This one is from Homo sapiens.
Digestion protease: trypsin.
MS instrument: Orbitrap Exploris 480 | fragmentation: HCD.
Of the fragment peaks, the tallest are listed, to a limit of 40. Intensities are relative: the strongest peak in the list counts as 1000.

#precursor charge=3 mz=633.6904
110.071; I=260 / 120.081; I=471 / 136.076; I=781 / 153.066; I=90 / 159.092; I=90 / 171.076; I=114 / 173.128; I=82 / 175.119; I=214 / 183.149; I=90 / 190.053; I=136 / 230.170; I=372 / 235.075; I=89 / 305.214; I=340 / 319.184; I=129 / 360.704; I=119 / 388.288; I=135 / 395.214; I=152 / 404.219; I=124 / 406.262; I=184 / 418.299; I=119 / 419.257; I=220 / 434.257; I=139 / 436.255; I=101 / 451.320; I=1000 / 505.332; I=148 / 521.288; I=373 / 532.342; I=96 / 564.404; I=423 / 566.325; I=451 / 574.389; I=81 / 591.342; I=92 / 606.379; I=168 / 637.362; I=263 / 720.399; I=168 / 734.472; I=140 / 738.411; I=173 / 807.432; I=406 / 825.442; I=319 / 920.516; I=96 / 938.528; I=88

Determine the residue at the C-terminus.
Lysine, i.e. K.

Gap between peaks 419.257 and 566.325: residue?
Observed difference: 147.068. Matching residue: phenylalanine (F). Residue mass: 147.068.

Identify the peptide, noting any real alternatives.
[+304.2071]-NFATSLYSM[+15.9949]IK[+304.2071] (0.99)

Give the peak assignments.
y1 at 451.320, imm. Y at 136.076, imm. F at 120.081, b2 at 566.325, y2 at 564.404, b5-H2O at 807.432, tag ion at 305.214, b5 at 825.442, b3 at 637.362, b1 at 419.257, b4 at 738.411, b4-H2O at 720.399, y4-CH4SO at 734.472, b6-H2O at 920.516, internal SM[+15.9949] at 235.075, b6 at 938.528

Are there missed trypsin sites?
Count: 0.